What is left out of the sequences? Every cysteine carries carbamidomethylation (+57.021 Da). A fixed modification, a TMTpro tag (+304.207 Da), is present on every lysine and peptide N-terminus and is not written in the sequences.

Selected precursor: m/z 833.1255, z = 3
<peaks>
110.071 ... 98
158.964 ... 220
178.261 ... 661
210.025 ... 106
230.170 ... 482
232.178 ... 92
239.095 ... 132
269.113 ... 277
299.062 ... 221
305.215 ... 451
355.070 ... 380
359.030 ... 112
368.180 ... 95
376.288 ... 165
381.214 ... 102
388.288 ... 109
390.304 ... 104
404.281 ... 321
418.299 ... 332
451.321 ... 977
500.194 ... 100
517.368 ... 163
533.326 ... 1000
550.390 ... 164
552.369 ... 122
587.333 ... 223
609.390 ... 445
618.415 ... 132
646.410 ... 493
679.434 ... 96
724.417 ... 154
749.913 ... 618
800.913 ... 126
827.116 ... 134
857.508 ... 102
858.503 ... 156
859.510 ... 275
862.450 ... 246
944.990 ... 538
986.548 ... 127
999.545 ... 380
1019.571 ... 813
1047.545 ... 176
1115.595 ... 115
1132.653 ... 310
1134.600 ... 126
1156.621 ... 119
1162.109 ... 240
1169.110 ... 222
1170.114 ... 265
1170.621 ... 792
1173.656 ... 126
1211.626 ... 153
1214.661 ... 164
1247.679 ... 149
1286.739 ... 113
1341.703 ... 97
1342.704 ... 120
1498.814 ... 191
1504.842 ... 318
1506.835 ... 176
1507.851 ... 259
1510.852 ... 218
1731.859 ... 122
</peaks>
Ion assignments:
y1 +K: 451.32
y2 +T: 552.37
y3 +G: 609.39
y4 +D: 724.42
y6 +FQ: 999.55
y8 +PD: 1211.63
y13++: 862.45
y16++ +IQE: 1047.55
b1 +V: 404.28
b2 +I: 517.37
b8: 1173.66
b8++: 587.33
b9 +L: 1286.74
b11 +PD: 1498.81
b11++: 749.91
b14++ +FQD: 944.99
b8-NH3: 1156.62
a1: 376.29
precursor-H2O+++: 827.12
tag ion: 305.22
Likeliest peptide: VIQEGRGELPDFQDGTK, 0.95
Modified residues: only the fixed ones
Formula: C97[13C]14H179N25[15N]4O35
Monoisotopic mass: 2496.3469 Da
Precursor error: +3.1 ppm
Share of listed intensity explained: 35%
Backbone bonds with an ion: 10 of 16
Source protein: AH receptor-interacting protein (Aip, O08915)
Protein's organism: Mus musculus
Observed mass: 2496.355 Da
Order not fixed by the main ion series: Q3-E4, G5-E8, P10-D11, F12-Q13
Apparently also in the isolation window: IDLPNEEVK, 2+, precursor 832.99. Ions: b2 533.33, y2 550.39, b3 646.41, y3 679.43, b5 857.51, b6 986.55, y6 1019.57, b7 1115.60, y7 1132.65, b8 1214.66, y8 1247.68

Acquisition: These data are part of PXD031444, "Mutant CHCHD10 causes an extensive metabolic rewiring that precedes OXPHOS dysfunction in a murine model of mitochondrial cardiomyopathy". The specimen is from Mus musculus. Sample details: material: heart. Cleavage enzyme: trypsin. Fragmentation by HCD; spectra measured on Orbitrap Fusion Lumos.